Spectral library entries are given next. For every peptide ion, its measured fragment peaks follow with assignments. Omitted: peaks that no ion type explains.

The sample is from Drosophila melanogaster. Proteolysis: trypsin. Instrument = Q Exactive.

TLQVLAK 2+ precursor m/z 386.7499
101.070: 1479 imm(Q)
129.102: 1190 y1-H2O
130.086: 646 y1-NH3
147.113: 1276 y1
187.144: 10000 a2
197.129: 253 b2-H2O
200.139: 807 y2-H2O
215.139: 1249 b2
218.150: 1671 y2
228.134: 642 int(QV)
242.150: 295 int(LQ)
331.233: 1133 y3
341.220: 715 int(LQV)
412.254: 397 int(QVLA)
430.303: 1033 y4
558.362: 1635 y5
671.444: 260 y6
Match confidence: 0.99

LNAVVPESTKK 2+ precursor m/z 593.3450
129.102: 2174 y1-H2O
147.113: 958 y1
211.108: 525 b2-NH3
228.134: 6453 b2
285.156: 821 int(NAV)
299.171: 5392 b3
381.213: 624 b4-NH3
398.240: 1087 b4
463.287: 702 y4
543.279: 769 int(PESTK)
689.383: 10000 y6
788.449: 7339 y7
887.511: 1053 y8
958.547: 2228 y9
Match confidence: 0.99

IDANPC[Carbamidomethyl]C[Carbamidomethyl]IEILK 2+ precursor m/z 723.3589
129.102: 337 y1-H2O
130.086: 149 y1-NH3
147.113: 545 y1
159.077: 129 int(DA-CO)
186.086: 384 int(AN)
187.071: 149 int(DA)
201.123: 762 a2
229.118: 2399 b2
258.090: 235 int(PC[Carbamidomethyl])
260.196: 503 y2
300.156: 1055 b3
301.114: 381 int(DAN)
373.279: 158 y3
414.198: 437 b4
418.120: 385 int(PC[Carbamidomethyl]C[Carbamidomethyl])
502.321: 451 y4
531.202: 411 int(PC[Carbamidomethyl]C[Carbamidomethyl]I)
615.408: 129 y5
660.248: 1066 int(PC[Carbamidomethyl]C[Carbamidomethyl]IE)
773.328: 411 int(PC[Carbamidomethyl]C[Carbamidomethyl]IEI)
775.433: 692 y6
935.455: 389 y7
1032.519: 10000 y8
1146.547: 244 y9
1217.589: 519 y10
Match confidence: 0.99

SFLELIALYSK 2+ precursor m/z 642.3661
120.081: 1639 imm(F)
129.102: 532 y1-H2O
130.086: 231 y1-NH3
136.076: 338 imm(Y)
147.113: 578 y1
185.129: 321 int(IA)
207.113: 10000 a2
215.139: 1091 int(LE-CO)
216.135: 255 y2-H2O
227.176: 191 int(LI)
233.165: 355 int(FL-CO)
234.145: 1556 y2
235.108: 5254 b2
243.134: 2445 int(LE)
261.161: 274 int(FL)
298.212: 858 int(LIA)
330.180: 421 b3-H2O
338.206: 271 int(LEL-H2O)
348.192: 1824 b3
356.217: 1002 int(LEL)
390.202: 273 int(FLE)
397.208: 2344 y3
427.256: 906 int(ELIA)
459.224: 487 b4-H2O
477.237: 811 b4
510.292: 1682 y4
572.307: 233 b5-H2O
581.329: 3113 y5
590.319: 829 b5
694.414: 2935 y6
703.399: 349 b6
807.497: 3772 y7
919.520: 415 y8-NH3
936.539: 3352 y8
1049.626: 3115 y9
Match confidence: 0.99